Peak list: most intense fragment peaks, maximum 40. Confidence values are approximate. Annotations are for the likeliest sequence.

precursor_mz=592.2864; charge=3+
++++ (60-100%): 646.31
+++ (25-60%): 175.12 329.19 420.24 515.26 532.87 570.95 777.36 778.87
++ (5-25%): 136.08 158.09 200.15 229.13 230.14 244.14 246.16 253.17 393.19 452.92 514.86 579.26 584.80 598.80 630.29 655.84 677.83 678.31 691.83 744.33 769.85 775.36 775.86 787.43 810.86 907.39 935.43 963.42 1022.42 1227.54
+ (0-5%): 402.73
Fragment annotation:
- 175.12: y1 +R
- 246.16: y2 +A
- 393.19: y3 +M(+15.99)
- 579.26: y5 +AD
- 678.31: y11++
- 420.24: b1 +(+304.21)-D
- 402.73: b4++ +IRD
- 598.80: b7++ +YND
- 691.83: b9++ +AD
- 158.09: y1-NH3
- 229.13: y2-NH3
- 329.19: y3-CH4SO
- 515.26: y5-CH4SO
- 630.29: y6-CH4SO
- 744.33: y7-CH4SO
- 907.39: y8-CH4SO
- 1022.42: y9-CH4SO
- 646.31: y11-CH4SO++
- 787.43: b4-NH3
- 570.95: precursor-CH4SO+++
- 136.08: immonium Y
Possible peptides:
  (+304.21)-DIRDYNDADM(+15.99)AR, probability 0.99
Modifications: a TMTpro tag on the N-terminus and oxidation on M10
Molecular formula: C66[13C]7H116N20[15N]2O27S
Mass error: +5.5 ppm
Share of listed intensity explained: 67%
Source protein: LRP chaperone MESD (Mesd, Q9ERE7)
Order taken from the database: I2-D4, Y5-D7, A8-D9

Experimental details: Species: Mus musculus. Sample conditions: run type: fraction series; material: cerebellum; fraction: 30. The sample was digested using trypsin. These are HCD spectra acquired on Orbitrap Exploris 480.